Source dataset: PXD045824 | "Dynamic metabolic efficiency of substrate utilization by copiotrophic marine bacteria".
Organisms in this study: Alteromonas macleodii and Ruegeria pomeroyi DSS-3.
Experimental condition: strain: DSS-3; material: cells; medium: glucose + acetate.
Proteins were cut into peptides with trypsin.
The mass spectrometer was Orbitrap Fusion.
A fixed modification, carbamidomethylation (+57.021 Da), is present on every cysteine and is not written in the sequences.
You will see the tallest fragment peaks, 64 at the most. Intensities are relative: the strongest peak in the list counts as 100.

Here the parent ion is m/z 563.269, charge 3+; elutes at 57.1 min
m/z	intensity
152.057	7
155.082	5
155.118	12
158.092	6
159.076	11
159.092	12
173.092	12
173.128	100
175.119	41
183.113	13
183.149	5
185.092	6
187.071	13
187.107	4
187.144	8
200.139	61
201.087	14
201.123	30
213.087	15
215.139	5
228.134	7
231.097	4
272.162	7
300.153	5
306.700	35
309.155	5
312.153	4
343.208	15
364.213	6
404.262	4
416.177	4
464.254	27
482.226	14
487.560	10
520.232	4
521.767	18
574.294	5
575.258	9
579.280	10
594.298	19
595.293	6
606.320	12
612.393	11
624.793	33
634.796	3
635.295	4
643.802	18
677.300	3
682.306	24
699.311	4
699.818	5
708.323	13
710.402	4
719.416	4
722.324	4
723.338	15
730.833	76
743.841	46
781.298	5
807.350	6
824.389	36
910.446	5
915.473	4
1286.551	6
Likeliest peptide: NIPDVADRASEETDR - 99%
Modifications: none | Intensity explained: 33% | Cleavages seen: 8 of 14 | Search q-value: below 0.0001 | Protein match: RNA polymerase-binding transcription factor DksA (dksA, Q5LQH9) | Protein positions: 74-88 | Taxon: Ruegeria pomeroyi | Neutral mass: 1686.785 Da | Order not shown by the fragments: N1-I2, A6-D7, A9-E11, E12-D14
What each peak is: [(175.12, "y1"), (520.23, "y4"), (807.35, "y7"), (482.23, "y8++"), (575.26, "y10++"), (624.79, "y11++"), (682.31, "y12++"), (730.83, "y13++"), (487.56, "y13+++"), (228.13, "b2"), (158.09, "y1-NH3"), (722.32, "y13-NH3++"), (708.32, "b7-NH3"), (200.14, "a2"), (312.15, "PDV internal")]